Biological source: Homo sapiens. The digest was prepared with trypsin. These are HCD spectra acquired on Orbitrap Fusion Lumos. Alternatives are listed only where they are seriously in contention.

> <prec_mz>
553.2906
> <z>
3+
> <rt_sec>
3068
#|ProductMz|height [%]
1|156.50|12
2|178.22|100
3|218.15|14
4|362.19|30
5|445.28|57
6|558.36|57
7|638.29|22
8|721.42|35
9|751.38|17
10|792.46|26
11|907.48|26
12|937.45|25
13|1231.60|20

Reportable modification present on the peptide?
Yes, modified as follows: a diglycine remnant of ubiquitin on K3.

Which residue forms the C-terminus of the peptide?
Lysine (K)

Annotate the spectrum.
mz,ion
218.15,y2
445.28,y4
558.36,y5
721.42,y6
792.46,y7
907.48,y8
638.29,b4
751.38,b5
937.45,b7

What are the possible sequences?
HEK[+114.0429]EIDAYIVQAK (0.99)

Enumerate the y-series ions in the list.
y2, y4, y5, y6, y7 and y8.

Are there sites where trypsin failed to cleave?
Zero.